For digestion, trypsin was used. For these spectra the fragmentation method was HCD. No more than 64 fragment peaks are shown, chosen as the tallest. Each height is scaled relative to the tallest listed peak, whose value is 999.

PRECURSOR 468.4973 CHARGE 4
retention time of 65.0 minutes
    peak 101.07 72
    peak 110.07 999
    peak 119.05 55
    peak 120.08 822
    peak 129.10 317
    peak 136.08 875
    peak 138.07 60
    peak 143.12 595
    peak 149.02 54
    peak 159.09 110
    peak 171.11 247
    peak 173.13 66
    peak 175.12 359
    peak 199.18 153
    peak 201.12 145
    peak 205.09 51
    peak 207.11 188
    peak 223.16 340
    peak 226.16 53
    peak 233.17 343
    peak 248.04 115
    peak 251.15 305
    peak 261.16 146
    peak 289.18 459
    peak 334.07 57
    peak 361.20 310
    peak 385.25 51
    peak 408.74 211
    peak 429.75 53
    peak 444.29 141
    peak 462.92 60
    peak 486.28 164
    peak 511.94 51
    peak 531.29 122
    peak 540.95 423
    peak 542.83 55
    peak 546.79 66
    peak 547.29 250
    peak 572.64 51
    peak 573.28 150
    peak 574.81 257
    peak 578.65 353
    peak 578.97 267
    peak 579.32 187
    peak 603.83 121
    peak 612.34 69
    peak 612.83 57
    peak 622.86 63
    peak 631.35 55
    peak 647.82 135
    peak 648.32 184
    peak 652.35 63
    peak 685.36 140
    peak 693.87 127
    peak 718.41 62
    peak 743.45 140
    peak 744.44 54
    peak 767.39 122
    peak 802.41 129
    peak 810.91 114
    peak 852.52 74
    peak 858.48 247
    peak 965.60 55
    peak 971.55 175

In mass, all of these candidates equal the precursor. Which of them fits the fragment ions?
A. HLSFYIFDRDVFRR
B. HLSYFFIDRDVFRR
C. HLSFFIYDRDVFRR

A: HLSFYIFDRDVFRR. Matched fragment ions of the b and y series: 13 for A, 11 for B and 11 for C.

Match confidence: near certain
Assignments:
ion	m/z
immonium H	110.07
immonium Y	136.08
immonium F	120.08
y4++	289.18
y12+++	540.95
y1	175.12
y13+++	578.65
internal-IF-CO	233.17
a2	223.16
b2	251.15
y8-NH3++	547.29
b5	648.32
internal-IF	261.16
internal-LS	201.12
y10-NH3++	685.36
b10++	647.82
y12-NH3++	802.41
y10++	693.87
y11++	767.39
y9-NH3++	603.83
y12++	810.91
y9++	612.34
internal-LS-CO	173.13
y8-H2O++	546.79
y10+++	462.92
y11+++	511.94